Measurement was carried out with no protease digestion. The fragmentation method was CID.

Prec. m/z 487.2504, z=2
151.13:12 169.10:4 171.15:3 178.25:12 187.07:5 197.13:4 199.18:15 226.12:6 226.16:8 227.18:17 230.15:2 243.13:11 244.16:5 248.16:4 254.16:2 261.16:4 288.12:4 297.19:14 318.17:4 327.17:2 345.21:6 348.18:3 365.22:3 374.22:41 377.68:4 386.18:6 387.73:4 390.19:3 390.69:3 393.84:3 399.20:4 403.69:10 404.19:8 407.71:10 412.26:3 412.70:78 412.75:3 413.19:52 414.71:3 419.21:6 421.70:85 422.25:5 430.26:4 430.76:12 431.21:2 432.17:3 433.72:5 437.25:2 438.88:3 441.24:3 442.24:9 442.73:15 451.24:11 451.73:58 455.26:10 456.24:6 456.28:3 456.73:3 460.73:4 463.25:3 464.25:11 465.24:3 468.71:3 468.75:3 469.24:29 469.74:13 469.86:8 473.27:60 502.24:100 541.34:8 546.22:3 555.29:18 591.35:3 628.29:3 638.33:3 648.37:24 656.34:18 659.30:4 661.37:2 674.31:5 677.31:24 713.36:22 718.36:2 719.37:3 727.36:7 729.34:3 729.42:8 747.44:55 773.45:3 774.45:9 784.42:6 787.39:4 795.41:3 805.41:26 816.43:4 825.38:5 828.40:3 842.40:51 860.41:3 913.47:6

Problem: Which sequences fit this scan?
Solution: APKSGNTGEL, 99%

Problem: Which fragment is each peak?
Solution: 421.70 is b9^2 | 412.70 is b9-H2O^2 | 451.73 is y9^2 | 413.19 is b9-NH3^2 | 842.40 is b9 | 805.41 is y8 | 677.31 is y7 | 713.36 is b8 | 555.29 is b6 | 656.34 is b7 | 442.73 is y9-H2O^2 | 297.19 is b3 | 243.13 is y2-H2O | 226.16 is internal PK | 419.21 is y4 | 187.07 is internal GE | 825.38 is b9-NH3 | 787.39 is y8-H2O | 169.10 is b2 | 318.17 is y3 | 659.30 is y7-H2O | 288.12 is internal TGE | 441.24 is b5 | 638.33 is b7-H2O | 348.18 is b8-H2O^2

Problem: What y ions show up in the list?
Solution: y3, y4, y7, y8 and y9.

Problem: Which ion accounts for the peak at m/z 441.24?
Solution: The ion observed at m/z 441.24 is b5. It represents the first 5 residues (APKSG), charge 1+.